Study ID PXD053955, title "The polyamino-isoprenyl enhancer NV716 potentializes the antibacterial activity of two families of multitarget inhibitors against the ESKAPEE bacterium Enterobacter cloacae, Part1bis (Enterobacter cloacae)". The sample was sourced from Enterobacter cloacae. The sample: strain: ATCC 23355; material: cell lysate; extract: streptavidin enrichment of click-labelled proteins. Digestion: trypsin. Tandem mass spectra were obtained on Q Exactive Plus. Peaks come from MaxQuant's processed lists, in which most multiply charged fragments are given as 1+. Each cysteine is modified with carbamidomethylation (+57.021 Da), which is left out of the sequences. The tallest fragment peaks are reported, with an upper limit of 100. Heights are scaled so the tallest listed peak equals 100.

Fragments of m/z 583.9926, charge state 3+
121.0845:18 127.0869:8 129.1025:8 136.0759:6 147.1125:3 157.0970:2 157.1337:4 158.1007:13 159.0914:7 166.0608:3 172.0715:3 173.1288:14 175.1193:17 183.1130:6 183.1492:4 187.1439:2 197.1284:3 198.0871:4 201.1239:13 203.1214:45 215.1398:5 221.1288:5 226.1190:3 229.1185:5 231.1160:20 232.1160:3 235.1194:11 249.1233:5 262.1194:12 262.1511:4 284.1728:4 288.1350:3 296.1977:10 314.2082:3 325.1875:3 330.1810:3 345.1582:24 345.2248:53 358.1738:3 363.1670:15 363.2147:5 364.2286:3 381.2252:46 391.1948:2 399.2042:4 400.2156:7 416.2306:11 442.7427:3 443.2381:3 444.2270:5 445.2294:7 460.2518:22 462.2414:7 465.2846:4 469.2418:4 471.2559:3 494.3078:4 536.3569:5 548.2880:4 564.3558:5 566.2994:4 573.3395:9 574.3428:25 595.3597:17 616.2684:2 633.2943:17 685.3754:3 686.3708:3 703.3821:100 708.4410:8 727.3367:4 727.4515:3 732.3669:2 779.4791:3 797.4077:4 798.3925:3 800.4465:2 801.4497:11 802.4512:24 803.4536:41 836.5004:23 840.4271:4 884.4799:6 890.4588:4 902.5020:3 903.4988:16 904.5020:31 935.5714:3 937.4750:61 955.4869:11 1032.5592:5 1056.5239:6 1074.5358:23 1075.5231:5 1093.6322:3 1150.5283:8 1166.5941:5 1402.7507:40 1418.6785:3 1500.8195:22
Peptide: IDK(carb)AWGTVGAITIPHK
Probability: 0.35
Neutral mass: 1748.956 Da
Ion assignments: 147.1125 y1; 284.1728 y2; 381.2252 y3; 494.3078 y4; 595.3597 y5; 708.4410 y6; 779.4791 y7; 836.5004 y8; 935.5714 y9; 1093.6322 y11; 229.1185 b2; 400.2156 b3; 471.2559 b4; 685.3754 b13^2; 129.1025 y1-18; 363.2147 y3-18; 797.4077 b7-18; 798.3925 b7-17; 399.2042 b7-18^2; 201.1239 a2; 159.0914 imm. W